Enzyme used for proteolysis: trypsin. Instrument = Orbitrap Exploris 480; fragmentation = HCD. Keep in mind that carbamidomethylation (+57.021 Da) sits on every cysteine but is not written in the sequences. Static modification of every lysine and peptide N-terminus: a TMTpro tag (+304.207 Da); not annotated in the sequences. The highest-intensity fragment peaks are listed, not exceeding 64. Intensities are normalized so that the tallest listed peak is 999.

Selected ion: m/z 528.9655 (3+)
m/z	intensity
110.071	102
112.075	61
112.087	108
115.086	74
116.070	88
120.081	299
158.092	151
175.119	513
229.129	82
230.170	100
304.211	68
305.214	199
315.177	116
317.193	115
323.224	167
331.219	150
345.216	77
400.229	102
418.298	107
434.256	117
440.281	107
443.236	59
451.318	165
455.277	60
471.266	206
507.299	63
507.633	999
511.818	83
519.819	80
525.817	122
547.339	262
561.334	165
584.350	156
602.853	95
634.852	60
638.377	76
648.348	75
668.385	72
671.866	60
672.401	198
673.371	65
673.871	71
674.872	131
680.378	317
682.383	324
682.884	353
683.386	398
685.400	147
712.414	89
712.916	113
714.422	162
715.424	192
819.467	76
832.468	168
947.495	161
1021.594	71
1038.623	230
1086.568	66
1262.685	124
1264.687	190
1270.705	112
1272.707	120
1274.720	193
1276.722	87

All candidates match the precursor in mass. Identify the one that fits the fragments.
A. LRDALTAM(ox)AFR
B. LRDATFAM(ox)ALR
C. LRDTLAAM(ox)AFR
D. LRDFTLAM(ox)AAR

(D)
Ion types: b and y; matched: 3 for A, 3 for B, 3 for C and 8 for D.

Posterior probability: 0.99
Marked peaks: 112.09 is Imm-R-17, 120.08 is Imm-F, 158.09 is y1-17, 175.12 is y1, 229.13 is y2-17, 305.21 is intact tag, 317.19 is y3, 345.22 is b3(2+), 400.23 is y4-64, 418.30 is b1, 471.27 is y5-64, 507.63 is precursor-64(3+), 525.82 is b6(2+), 561.33 is b7(2+), 584.35 is y6-64, 634.85 is b8(2+), 648.35 is y6, 672.40 is b3-17, 685.40 is y7-64, 819.47 is b4-17, 832.47 is y8-64, 947.50 is y9-64